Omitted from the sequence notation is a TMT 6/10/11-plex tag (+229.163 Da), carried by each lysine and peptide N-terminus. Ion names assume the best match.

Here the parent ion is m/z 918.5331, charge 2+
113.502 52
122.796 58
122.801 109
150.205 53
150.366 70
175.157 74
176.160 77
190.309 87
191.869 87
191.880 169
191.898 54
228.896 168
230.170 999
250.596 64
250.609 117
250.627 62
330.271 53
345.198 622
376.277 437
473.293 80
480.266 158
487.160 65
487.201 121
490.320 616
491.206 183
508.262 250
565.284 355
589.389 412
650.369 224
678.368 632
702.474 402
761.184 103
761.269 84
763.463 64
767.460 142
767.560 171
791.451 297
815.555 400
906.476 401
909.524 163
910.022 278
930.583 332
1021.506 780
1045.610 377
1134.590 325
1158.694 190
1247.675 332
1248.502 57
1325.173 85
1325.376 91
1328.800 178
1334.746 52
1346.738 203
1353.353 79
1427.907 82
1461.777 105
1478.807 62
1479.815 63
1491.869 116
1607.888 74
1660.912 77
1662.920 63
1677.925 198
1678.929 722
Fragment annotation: 230.170 tag ion | 345.198 b1 | 376.277 y1 | 473.293 y2-17 | 480.266 a2 | 490.320 y2 | 508.262 b2 | 565.284 b3 | 589.389 y3 | 650.369 a4 | 678.368 b4 | 702.474 y4 | 791.451 b5 | 815.555 y5 | 906.476 b6 | 909.524 p-18^2 | 910.022 p-17^2 | 930.583 y6 | 1021.506 b7 | 1045.610 y7 | 1134.590 b8 | 1158.694 y8 | 1247.675 b9 | 1328.800 y10 | 1346.738 b10 | 1491.869 y11
Assignment: DYGLIDDILVNK, 99%
Formula: C78[13C]8H140N16[15N]2O25
Theoretical neutral mass: 1835.0446 Da
Cleavages seen: 11 of 11
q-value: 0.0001
Protein's organism: Lacticaseibacillus rhamnosus
Neutral mass: 1835.052 Da

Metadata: Source species: Lacticaseibacillus rhamnosus. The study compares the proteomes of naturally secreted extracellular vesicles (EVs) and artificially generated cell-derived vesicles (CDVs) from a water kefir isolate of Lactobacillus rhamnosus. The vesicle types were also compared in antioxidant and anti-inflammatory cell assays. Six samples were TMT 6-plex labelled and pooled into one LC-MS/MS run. Experimental condition: strain: BS-Pro-8 (KCTC 15876BP); material: bacterial vesicles (extracellular vesicles and cell-derived vesicles, pooled); method: TMT 6-plex, nano-LC C18, Orbitrap Exploris 480; tmt channels: extracellular vesicles and cell-derived vesicles. The proteins had been digested by trypsin. Fragmentation = HCD.